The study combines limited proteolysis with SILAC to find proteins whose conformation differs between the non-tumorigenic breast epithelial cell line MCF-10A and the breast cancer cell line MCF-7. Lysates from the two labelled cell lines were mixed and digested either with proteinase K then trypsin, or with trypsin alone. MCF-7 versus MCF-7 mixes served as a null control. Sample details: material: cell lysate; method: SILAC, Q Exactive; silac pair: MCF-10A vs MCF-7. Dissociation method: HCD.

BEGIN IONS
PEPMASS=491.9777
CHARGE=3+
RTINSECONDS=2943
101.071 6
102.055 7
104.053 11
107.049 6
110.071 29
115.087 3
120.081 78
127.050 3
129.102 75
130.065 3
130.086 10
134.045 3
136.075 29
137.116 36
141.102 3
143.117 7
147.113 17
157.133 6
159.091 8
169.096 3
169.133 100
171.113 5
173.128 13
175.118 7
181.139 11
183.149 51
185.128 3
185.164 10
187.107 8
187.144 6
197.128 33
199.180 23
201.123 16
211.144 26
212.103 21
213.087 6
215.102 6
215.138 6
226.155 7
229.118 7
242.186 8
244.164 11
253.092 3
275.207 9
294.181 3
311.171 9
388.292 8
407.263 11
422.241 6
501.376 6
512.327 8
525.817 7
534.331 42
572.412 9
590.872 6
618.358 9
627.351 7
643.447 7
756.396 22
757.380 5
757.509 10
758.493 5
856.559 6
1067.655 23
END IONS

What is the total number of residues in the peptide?
The peptide is 14 residues long.

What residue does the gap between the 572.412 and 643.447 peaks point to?
The observed gap, 71.035, agrees with the residue mass of alanine (A), 71.037.

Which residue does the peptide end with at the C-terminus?
That is lysine (K).

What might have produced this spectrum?
  PVPLPNVNAAILKK (confidence 99%)

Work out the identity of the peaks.
y1 at 147.113, y2 at 275.207, y3 at 388.292, y4 at 501.376, y5 at 572.412, y6 at 643.447, y8 at 856.559, y10 at 1067.655, y10 2+ at 534.331, y11 2+ at 590.872, b2 at 197.128, b3 at 294.181, b4 at 407.263, b6 at 618.358, y1-H2O at 129.102, y1-NH3 at 130.086, y10-NH3 2+ at 525.817, a2 at 169.133, internal PNV at 311.171, internal PLPN at 422.241